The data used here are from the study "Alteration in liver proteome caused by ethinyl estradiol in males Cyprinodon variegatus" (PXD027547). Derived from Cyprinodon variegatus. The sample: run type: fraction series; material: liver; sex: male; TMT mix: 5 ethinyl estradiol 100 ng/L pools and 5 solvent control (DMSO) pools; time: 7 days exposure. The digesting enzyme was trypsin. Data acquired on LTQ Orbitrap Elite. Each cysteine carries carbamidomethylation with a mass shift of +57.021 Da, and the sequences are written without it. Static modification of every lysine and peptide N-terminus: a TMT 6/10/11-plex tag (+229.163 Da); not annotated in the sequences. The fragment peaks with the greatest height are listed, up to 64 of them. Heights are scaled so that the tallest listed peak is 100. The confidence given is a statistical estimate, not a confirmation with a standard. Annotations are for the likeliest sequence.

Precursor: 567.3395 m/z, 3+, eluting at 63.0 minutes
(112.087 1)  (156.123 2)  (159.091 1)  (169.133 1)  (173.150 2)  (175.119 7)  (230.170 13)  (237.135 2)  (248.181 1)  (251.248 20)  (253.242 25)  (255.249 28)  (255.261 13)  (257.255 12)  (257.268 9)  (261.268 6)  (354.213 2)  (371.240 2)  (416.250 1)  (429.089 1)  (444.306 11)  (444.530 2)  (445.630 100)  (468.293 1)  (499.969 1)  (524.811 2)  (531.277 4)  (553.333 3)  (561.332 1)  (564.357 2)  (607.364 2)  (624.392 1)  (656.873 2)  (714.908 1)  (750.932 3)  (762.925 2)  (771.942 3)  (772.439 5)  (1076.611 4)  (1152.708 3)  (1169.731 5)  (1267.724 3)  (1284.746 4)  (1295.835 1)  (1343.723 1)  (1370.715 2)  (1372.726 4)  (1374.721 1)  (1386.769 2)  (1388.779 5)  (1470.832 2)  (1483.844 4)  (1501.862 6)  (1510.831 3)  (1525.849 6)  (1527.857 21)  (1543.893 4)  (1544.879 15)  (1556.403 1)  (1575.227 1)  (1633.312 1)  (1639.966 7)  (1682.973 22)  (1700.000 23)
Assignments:
m/z 175.119: y1
m/z 371.240: y3
m/z 624.392: y5
m/z 1169.731: y8
m/z 416.250: b1
m/z 531.277: b2
m/z 1076.611: b5
m/z 354.213: y3-NH3
m/z 607.364: y5-NH3
m/z 1152.708: y8-NH3
m/z 1267.724: y9-NH3
m/z 656.873: b7-NH3^2
m/z 561.332: parent-H2O^3
m/z 1700.000: parent
m/z 112.087: immonium R-NH3
m/z 159.091: immonium W
m/z 230.170: whole tag
Peptide: WDTSKPRPVR
Estimated probability: 90%
PTMs: only the fixed ones | Chemical formula: C71[13C]8H128N20[15N]2O19 | Theoretical neutral mass: 1698.9935 Da | Intensity explained: 17% | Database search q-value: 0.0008 | Order taken from the database: T3-K5, P6-R7, P8-V9